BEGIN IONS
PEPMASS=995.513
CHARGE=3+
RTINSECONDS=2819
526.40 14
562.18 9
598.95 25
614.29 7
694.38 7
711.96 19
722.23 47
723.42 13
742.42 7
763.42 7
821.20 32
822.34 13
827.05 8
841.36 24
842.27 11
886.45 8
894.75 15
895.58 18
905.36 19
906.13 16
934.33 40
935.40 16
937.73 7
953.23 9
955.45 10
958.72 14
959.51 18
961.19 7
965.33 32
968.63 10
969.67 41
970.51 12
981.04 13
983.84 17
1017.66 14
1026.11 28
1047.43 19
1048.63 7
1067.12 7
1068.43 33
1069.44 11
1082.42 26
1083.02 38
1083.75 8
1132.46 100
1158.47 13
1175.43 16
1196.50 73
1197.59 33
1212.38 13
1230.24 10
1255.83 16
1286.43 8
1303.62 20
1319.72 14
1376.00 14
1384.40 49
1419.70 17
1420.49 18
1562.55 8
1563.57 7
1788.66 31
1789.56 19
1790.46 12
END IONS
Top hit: (ac)-AQKRPAC(cam)TLKPEC(cam)VQQLLVC(cam)SQEAK
Confidence: 65%
Competing matches: AQK(ac)RPAC(cam)TLKPEC(cam)VQQLLVC(cam)SQEAK (30%)
Precursor neutral mass: 2983.517 Da
Explained peaks, assuming the first:
m/z 1132.46: b19^2+
m/z 1196.50: b10
m/z 1384.40: b23^2+
m/z 722.23: y6
m/z 969.67: b16^2+
m/z 934.33: y8
m/z 1083.02: b18^2+
m/z 1197.59: b10 isotope
m/z 1068.43: b9
m/z 821.20: y7
m/z 1788.66: y15
m/z 1026.11: b17^2+
m/z 598.95: b10^2+
m/z 841.36: b14^2+
m/z 1303.62: y11
m/z 711.96: b12^2+
m/z 1789.56: y15 isotope
m/z 905.36: b15^2+
m/z 1047.43: y9
m/z 1419.70: b24^2+
m/z 935.40: y8 isotope
m/z 1175.43: y10
m/z 1255.83: b21^2+
m/z 894.75: y15^2+
m/z 1319.72: b22^2+
m/z 958.72: y16^2+
m/z 822.34: y7 isotope
m/z 1212.38: b20^2+
m/z 723.42: y6 isotope
m/z 1158.47: y10-NH3
m/z 1069.44: b9 isotope
m/z 1230.24: y21^2+
m/z 955.45: b8
m/z 562.18: y5
m/z 1286.43: y11-NH3
m/z 1562.55: y13
m/z 694.38: b6
m/z 1563.57: y13 isotope

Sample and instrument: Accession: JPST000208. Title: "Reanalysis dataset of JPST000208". Biological source: Homo sapiens. The sample: material: cultured cells; health: colorectal cancer; mixed cell lines: SW480 (non-metastatic) and SW620 (metastatic). The protease here was trypsin. Measured on LTQ Orbitrap Velos. Expect fragment mass errors of up to 0.5 m/z.